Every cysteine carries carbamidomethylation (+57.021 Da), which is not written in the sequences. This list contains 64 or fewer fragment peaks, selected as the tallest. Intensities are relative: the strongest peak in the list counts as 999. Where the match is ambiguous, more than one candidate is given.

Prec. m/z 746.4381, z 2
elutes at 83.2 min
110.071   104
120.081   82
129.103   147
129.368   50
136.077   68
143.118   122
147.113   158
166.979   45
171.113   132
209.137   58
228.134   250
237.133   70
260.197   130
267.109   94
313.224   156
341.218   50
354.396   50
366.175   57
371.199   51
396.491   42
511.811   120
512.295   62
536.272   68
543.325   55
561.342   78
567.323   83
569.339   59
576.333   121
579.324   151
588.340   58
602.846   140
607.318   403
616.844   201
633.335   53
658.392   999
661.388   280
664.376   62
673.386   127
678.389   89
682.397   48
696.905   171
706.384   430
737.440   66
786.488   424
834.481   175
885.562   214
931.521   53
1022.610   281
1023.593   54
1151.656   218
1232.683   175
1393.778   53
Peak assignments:
- y(1), 147.113
- y(2), 260.197
- y(5), 561.342
- y(6), 658.392
- y(7), 786.488
- y(8), 885.562
- y(9), 1022.610
- y(9)^2, 511.811
- y(10), 1151.656
- y(10)^2, 576.333
- y(12)^2, 661.388
- y(13)^2, 696.905
- b(2), 171.113
- b(3), 228.134
- b(4), 341.218
- b(6), 607.318
- b(7), 706.384
- b(8), 834.481
- b(12), 1232.683
- b(12)^2, 616.844
- b(13)^2, 673.386
- y(1)-H2O, 129.103
- y(10)-H2O^2, 567.323
- b(13)-H2O^2, 664.376
- a(2), 143.118
- a(4), 313.224
- a(6), 579.324
- a(7), 678.389
- prec-H2O^2, 737.440
- internal HV, 237.133
- internal EH, 267.109
- internal EHV, 366.175
- imm. H, 110.071
- imm. F, 120.081
Leading candidate: VAGIEHVKPPGFIK (prob. 0.99)
Formula: C71H114N18O17 | Monoisotopic mass: 1490.8609 Da | Error: +0.5 ppm | Backbone bonds with an ion: 11 of 13 | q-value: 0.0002 | Source protein: Succinate/fumarate mitochondrial transporter (SFC1, P33303) | Position in protein: 44-57 | Species: Saccharomyces cerevisiae | Measured neutral mass: 1490.862 Da | Order taken from the database: P10-F12

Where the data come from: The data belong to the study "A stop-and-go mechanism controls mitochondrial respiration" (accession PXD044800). The specimen is from Saccharomyces cerevisiae. Recorded for this sample: material: mitochondria. Cleaved with trypsin. Mass spectrometer used: Orbitrap Exploris 480.